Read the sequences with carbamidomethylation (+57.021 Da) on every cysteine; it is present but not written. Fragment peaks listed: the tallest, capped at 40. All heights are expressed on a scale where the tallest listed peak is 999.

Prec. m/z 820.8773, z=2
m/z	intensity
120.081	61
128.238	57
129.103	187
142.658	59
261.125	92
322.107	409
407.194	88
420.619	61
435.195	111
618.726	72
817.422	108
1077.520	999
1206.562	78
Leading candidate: SSM[Oxidation]IEPYLQDENAK [low, 60%]
Measured neutral mass: 1639.740 Da
Fragment matches:
m/z 129.103: y1-H2O+
m/z 261.125: M[Oxidation]I internal
m/z 322.107: b3+
m/z 407.194: a4+
m/z 435.195: b4+
m/z 1077.520: y9+
m/z 1206.562: y10+

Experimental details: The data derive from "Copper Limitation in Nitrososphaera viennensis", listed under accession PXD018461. Derived from Nitrososphaera viennensis EN76. Sample conditions: strain: EN76; material: cells; treatment: copper limitation (TETA chelator); time: 13 days; extract: TRIzol protein extract. Digestion enzyme: trypsin. Mass spectrometer used: Q Exactive Plus. Charge deconvolution was applied to those fragments whose charge was readable.